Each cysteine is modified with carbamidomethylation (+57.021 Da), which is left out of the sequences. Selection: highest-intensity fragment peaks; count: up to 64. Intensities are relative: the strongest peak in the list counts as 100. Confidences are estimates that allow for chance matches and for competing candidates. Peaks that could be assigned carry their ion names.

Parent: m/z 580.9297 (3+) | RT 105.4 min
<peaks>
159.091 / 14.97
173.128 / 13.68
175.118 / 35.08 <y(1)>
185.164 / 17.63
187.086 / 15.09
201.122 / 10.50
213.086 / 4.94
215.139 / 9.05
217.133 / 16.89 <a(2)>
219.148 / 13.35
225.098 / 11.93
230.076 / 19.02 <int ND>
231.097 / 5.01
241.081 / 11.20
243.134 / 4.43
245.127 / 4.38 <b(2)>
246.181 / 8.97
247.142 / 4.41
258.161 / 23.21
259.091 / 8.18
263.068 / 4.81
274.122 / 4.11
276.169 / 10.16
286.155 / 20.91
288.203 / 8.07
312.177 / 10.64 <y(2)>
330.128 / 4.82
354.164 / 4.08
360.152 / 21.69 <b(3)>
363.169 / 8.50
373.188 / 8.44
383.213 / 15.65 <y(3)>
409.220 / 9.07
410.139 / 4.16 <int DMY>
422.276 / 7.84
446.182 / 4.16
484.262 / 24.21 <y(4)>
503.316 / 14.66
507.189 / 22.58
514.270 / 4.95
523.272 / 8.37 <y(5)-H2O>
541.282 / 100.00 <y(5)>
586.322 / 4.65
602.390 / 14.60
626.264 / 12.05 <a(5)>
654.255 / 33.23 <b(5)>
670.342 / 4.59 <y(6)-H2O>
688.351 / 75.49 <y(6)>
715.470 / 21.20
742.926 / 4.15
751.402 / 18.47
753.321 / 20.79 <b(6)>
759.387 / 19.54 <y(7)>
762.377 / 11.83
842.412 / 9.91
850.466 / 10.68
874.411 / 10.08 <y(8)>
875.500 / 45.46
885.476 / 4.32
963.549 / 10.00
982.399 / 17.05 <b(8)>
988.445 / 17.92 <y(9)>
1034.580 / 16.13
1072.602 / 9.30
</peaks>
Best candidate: PFDMYVNDAFGTAHR
ID confidence: confident, 99%
Could also be: none
Modified residues: none; Formula: C78H109N21O23S; Monoisotopic mass: 1739.7726 Da; Precursor error: -3.1 ppm; Bond coverage: 12 of 14; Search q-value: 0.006; Neutral mass: 1739.767 Da

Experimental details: Enzyme used for proteolysis: trypsin. The instrument in this experiment was Q Exactive.